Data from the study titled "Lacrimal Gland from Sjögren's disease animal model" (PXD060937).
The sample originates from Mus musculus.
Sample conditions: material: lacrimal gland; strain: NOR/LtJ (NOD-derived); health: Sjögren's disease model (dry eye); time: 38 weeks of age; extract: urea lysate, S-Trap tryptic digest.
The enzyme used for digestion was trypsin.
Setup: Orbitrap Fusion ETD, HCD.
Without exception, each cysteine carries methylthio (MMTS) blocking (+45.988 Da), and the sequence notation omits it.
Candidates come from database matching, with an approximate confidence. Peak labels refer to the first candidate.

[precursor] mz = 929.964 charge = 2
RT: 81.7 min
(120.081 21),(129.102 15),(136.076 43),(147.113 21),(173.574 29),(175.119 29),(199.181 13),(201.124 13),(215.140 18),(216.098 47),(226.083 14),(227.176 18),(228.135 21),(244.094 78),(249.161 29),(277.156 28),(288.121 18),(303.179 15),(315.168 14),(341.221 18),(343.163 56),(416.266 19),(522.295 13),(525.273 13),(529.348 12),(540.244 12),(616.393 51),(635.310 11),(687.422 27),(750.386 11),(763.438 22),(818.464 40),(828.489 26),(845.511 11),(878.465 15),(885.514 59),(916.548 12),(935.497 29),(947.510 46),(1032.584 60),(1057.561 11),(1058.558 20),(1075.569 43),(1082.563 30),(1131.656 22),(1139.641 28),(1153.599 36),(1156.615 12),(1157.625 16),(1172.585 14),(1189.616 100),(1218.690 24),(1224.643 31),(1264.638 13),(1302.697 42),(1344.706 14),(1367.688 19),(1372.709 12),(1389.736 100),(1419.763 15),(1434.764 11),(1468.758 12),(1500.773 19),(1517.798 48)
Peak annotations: y1 147.113 | y8 828.489 | y9 885.514 | y10 1032.584 | y11 1131.656 | y12 1218.690 | y13 1367.688 | y14 1468.758 | b2 277.156 | y1-H2O 129.102 | a2 249.161 | immonium F 120.081 | immonium Y 136.076
Proposed peptides:
* LYNTCSVFGPDGSLLVK (good)
Theoretical neutral mass: 1857.9005 Da | Explained intensity: 22% | Cleavages seen: 9 of 16 | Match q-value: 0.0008 | Protein: Omega-amidase NIT2 (Nit2, Q9JHW2) | Residues: 93-109 | Protein's organism: Mus musculus | Neutral mass: 1857.913 Da | Residues the ladder does not order: L1-Y2, P10-V16
Probable co-eluting peptide: NEVQSLNQEMASLLQR, charge 2, m/z 930.47; its peaks: y1 175.119 | b2 244.094 | y2 303.179 | b3 343.163 | y3 416.266 | y4 529.348 | y6 687.422 | y7 818.464 | y8 947.510 | y9 1075.569 | y10 1189.616 | y11 1302.697 | y12 1389.736 | y13 1517.798